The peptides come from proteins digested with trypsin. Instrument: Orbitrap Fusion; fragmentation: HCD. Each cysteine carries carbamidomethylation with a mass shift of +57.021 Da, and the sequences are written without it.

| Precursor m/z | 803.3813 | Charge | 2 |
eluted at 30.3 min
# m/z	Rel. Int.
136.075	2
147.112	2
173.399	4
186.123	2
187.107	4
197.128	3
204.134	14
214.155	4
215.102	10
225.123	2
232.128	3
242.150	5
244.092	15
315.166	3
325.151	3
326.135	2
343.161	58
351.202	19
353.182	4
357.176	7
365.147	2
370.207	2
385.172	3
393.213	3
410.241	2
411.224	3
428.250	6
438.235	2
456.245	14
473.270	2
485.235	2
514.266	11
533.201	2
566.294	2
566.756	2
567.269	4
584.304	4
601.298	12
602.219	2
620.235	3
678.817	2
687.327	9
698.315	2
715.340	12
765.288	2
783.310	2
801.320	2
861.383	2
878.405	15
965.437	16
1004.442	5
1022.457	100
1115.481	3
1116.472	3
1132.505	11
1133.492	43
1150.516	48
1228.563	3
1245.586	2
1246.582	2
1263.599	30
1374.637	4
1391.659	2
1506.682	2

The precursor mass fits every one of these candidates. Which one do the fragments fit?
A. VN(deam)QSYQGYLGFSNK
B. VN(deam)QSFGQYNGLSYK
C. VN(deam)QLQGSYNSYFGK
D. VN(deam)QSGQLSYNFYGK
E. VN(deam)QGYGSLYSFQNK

C, i.e. VN(deam)QLQGSYNSYFGK. Matched b and y ions stand at 6 for A, 6 for B, 17 for C, 9 for D and 6 for E.

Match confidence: 98%
Peak annotations: y(9) 1022.457, b(3) 343.161, y(10) 1150.516, y(10)-NH3 1133.492, y(11) 1263.599, y(3) 351.202, y(8) 965.437, internal N(deam)Q 244.092, y(7) 878.405, b(4) 456.245, y(2) 204.134, y(6) 715.340, y(5) 601.298, y(10)-H2O 1132.505, y(4) 514.266, b(2) 215.102, y(12)-H2O²⁺ 687.327, internal N(deam)QL 357.176, a(4) 428.250, y(9)-H2O 1004.442, internal QL 242.150, internal QL-CO 214.155, y(12)-NH3 1374.637, a(2) 187.107, b(5) 584.304, a(3) 315.166, b(3)-H2O 325.151, y(1) 147.112, y(10)-H2O²⁺ 566.756, b(3)-NH3 326.135, y(13) 1506.682, y(11)-NH3 1246.582, y(2)-H2O 186.123, b(4)-H2O 438.235, internal N(deam)QLQ 485.235, y(11)-H2O 1245.586, Imm-Y 136.075, internal SYN 365.147, internal QLQ 370.207, b(5)-H2O 566.294, y(7)-NH3 861.383, y(6)-NH3 698.315, y(12) 1391.659